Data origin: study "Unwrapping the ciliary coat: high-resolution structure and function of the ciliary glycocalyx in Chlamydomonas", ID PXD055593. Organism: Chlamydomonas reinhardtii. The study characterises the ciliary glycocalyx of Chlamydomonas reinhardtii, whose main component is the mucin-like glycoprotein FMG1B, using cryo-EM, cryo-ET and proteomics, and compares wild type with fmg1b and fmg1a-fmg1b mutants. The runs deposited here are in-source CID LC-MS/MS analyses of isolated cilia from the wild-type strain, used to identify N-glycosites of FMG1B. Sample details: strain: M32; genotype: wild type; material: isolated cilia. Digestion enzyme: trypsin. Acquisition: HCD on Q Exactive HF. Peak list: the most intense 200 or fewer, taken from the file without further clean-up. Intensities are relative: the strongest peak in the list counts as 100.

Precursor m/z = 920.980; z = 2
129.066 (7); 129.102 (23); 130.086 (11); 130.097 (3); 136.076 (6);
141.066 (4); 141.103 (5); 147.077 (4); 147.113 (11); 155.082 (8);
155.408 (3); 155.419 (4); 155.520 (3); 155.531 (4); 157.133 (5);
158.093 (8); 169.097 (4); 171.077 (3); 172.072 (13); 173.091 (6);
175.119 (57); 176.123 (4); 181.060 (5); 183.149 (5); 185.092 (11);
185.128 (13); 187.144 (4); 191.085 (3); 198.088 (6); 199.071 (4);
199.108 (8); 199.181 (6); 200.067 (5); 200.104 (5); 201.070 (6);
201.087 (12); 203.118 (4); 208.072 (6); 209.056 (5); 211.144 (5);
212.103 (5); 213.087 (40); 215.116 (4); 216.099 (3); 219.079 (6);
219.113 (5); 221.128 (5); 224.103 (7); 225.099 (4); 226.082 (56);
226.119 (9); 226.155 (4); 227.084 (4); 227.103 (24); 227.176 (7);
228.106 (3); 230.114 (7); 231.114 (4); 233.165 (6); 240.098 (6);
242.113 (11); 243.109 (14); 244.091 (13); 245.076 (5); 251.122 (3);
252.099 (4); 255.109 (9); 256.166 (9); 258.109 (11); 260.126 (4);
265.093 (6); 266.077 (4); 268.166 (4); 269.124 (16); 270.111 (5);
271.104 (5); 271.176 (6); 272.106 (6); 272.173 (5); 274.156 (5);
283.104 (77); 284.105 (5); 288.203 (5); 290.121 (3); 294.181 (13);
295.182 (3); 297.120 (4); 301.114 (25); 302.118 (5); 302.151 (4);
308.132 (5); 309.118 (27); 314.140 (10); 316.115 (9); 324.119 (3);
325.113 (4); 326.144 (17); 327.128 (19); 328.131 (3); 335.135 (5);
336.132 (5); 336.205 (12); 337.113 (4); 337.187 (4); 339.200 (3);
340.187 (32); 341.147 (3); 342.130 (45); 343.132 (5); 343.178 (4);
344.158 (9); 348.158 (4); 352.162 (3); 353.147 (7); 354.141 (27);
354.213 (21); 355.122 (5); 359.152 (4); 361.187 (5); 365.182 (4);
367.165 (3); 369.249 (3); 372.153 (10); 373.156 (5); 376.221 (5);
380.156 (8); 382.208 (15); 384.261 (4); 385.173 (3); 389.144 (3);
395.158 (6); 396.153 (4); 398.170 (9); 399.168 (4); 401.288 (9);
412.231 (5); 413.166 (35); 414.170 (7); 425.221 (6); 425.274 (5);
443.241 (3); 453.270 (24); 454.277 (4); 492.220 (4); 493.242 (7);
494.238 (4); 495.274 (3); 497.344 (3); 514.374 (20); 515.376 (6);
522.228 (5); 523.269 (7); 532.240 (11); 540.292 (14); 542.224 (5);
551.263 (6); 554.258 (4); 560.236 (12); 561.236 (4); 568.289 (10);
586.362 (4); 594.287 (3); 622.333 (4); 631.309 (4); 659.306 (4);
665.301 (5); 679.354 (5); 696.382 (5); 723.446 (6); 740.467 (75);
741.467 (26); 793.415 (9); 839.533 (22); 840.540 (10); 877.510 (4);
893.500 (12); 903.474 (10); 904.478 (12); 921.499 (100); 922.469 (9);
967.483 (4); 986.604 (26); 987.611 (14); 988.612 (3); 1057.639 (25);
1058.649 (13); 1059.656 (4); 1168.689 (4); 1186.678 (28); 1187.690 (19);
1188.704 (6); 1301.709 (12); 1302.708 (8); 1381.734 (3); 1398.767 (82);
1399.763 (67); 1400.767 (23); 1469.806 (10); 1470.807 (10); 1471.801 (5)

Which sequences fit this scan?
ENGAAPDEAFVPEILIR (near certain)

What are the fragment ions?
175.119 -> y_1 | 288.203 -> y_2 | 401.288 -> y_3 | 514.374 -> y_4 | 740.467 -> y_6 | 839.533 -> y_7 | 986.604 -> y_8 | 1057.639 -> y_9 | 1186.678 -> y_10 | 1301.709 -> y_11 | 1398.767 -> y_12 | 1469.806 -> y_13 | 244.091 -> b_2 | 301.114 -> b_3 | 372.153 -> b_4 | 158.093 -> y_1-NH3 | 271.176 -> y_2-NH3 | 384.261 -> y_3-NH3 | 497.344 -> y_4-NH3 | 723.446 -> y_6-NH3 | 1168.689 -> y_10-H2O | 1381.734 -> y_12-NH3 | 226.082 -> b_2-H2O | 283.104 -> b_3-H2O | 354.141 -> b_4-H2O | 355.122 -> b_4-NH3 | 522.228 -> b_6-H2O | 216.099 -> a_2 | 344.158 -> a_4 | 129.066 -> internal GA | 141.103 -> internal AP-CO | 169.097 -> internal AP | 172.072 -> internal NG | 173.091 -> internal EA-CO | 185.092 -> internal PD-CO | 199.108 -> internal PE-CO | 199.181 -> internal IL-CO | 200.104 -> internal GAA | 201.087 -> internal EA | 213.087 -> internal PD | 219.113 -> internal AF | 227.103 -> internal PE | 227.176 -> internal IL | 243.109 -> internal NGA | 245.076 -> internal DE | 316.115 -> internal DEA | 324.119 -> internal PDE-H2O | 340.187 -> internal PEI | 342.130 -> internal PDE | 348.158 -> internal EAF | 413.166 -> internal APDE | 453.270 -> internal PEIL | 560.236 -> internal PDEAF | 659.306 -> internal PDEAFV | 176.123 -> y_1 M+1 | 227.084 -> b_2-H2O M+1 | 228.106 -> internal PE M+1 | 284.105 -> b_3-H2O M+1 | 302.118 -> b_3 M+1 | 343.132 -> internal PDE M+1 | 373.156 -> b_4 M+1 | 414.170 -> internal APDE M+1 | 454.277 -> internal PEIL M+1 | 515.376 -> y_4 M+1 | 561.236 -> internal PDEAF M+1 | 741.467 -> y_6 M+1 | 840.540 -> y_7 M+1 | 987.611 -> y_8 M+1 | 988.612 -> y_8 M+2 | 1058.649 -> y_9 M+1 | 1059.656 -> y_9 M+2 | 1187.690 -> y_10 M+1 | 1302.708 -> y_11 M+1 | 1399.763 -> y_12 M+1 | 1400.767 -> y_12 M+2 | 1470.807 -> y_13 M+1 | 1471.801 -> y_13 M+2

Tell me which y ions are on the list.
y1, y2, y3, y4, y6, y7, y8, y9, y10, y11, y12 and y13.

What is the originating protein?
Calcium-dependent protein kinase (CHLRE_19g750597v5, A0A2K3CND8), residues 294 to 310.

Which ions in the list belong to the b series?
b2, b3 and b4.